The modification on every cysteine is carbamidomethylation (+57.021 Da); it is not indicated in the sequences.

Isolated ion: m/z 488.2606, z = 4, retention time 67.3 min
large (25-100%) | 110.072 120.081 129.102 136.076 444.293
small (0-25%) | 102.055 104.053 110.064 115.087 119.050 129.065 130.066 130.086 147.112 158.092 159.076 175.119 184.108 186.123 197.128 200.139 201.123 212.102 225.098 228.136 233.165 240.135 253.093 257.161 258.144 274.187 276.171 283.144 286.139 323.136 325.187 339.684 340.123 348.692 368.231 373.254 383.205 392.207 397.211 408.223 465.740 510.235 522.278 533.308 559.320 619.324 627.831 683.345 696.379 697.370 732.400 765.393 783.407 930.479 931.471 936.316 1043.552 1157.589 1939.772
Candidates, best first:
1) YFKKEPNLFSHDAVVR (confident, 99%)
Modified residues: none; Elemental formula: C91H136N24O24; Theoretical neutral mass: 1949.0159 Da; Mass error: -1.4 ppm; Backbone bonds with an ion: 11 of 15; Taxon: Homo sapiens
Assignments: E immonium = 102.055, H immonium = 110.072, F immonium = 120.081, Y immonium = 136.076, y1-NH3 = 158.092, y1 = 175.119, internal PN-CO = 184.108, internal NL-CO = 200.139, internal PN = 212.102, internal SH = 225.098, internal NL = 228.136, internal KE-H2O = 240.135, internal HD = 253.093, y2-NH3 = 257.161, internal KE = 258.144, y2 = 274.187, internal FK = 276.171, a2 = 283.144, internal DAV = 286.139, internal PNL = 325.187, b5-H2O++ = 339.684, internal SHD = 340.123, b5++ = 348.692, y3 = 373.254, y7-H2O++ = 383.205, y7++ = 392.207, b6++ = 397.211, y4 = 444.293, y8++ = 465.740, y9++ = 522.278, internal FKKE = 533.308, y5 = 559.320, b10-NH3++ = 619.324, b10++ = 627.831, y12-H2O++ = 683.345, b5 = 696.379, y7-H2O = 765.393, y7 = 783.407, y8 = 930.479, y9 = 1043.552, y10 = 1157.589

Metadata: Biological source: Homo sapiens. Experimental condition: material: peripheral blood mononuclear cells; treatment: untreated control; extract: cytoplasmic proteins; method: LC-MS/MS, Q Exactive. Proteolysis was carried out with trypsin. Fragmentation: HCD.